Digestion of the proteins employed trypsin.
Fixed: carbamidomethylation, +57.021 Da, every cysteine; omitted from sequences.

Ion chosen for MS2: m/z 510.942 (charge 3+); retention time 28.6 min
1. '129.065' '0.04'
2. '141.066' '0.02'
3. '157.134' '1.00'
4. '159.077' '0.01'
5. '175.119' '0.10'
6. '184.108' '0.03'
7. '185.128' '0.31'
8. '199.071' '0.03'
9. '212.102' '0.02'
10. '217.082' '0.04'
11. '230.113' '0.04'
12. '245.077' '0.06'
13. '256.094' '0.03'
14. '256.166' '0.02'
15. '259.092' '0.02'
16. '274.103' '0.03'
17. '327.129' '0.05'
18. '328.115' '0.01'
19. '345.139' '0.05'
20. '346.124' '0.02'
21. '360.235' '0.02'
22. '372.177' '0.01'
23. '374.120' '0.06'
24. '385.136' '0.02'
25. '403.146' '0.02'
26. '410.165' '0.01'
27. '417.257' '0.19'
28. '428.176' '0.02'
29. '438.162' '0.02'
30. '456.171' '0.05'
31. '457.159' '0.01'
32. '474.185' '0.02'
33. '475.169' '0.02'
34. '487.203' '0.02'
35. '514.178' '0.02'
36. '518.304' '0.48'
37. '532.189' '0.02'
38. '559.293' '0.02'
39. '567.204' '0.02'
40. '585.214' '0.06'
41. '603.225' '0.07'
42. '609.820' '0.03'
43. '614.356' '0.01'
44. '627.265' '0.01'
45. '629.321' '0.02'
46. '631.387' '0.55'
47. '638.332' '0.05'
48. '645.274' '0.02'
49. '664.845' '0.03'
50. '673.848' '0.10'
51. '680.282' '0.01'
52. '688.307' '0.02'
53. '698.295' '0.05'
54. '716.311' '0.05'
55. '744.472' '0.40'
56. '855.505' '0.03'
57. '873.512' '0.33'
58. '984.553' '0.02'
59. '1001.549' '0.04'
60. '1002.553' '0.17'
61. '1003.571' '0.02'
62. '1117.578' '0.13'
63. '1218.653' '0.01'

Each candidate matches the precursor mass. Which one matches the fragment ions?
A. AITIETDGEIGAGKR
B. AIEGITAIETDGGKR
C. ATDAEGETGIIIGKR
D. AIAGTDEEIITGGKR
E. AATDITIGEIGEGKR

It is D, AIAGTDEEIITGGKR.

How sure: 99%
Peak assignments:
internal-AG: 129.065
internal-GT-H2O: 141.066
a2: 157.134
internal-GT: 159.077
y1: 175.119
b2: 185.128
internal-TD-H2O: 199.071
internal-AGT-H2O: 212.102
internal-TD: 217.082
internal-AGT: 230.113
internal-DE: 245.077
internal-GTD-H2O: 256.094
b3: 256.166
internal-EE: 259.092
internal-GTD: 274.103
internal-TDE-H2O: 328.115
internal-AGTD: 345.139
internal-TDE: 346.124
y3: 360.235
internal-EEI: 372.177
internal-DEE: 374.120
internal-GTDE: 403.146
y4: 417.257
internal-TDEE: 475.169
internal-DEEI: 487.203
y5: 518.304
y10(2+): 559.293
y11(2+): 609.820
y6-NH3: 614.356
y12-H2O(2+): 629.321
y6: 631.387
y12(2+): 638.332
y13-H2O(2+): 664.845
y13(2+): 673.848
y7: 744.472
y8-H2O: 855.505
y8: 873.512
y9-H2O: 984.553
y9: 1002.553
y10: 1117.578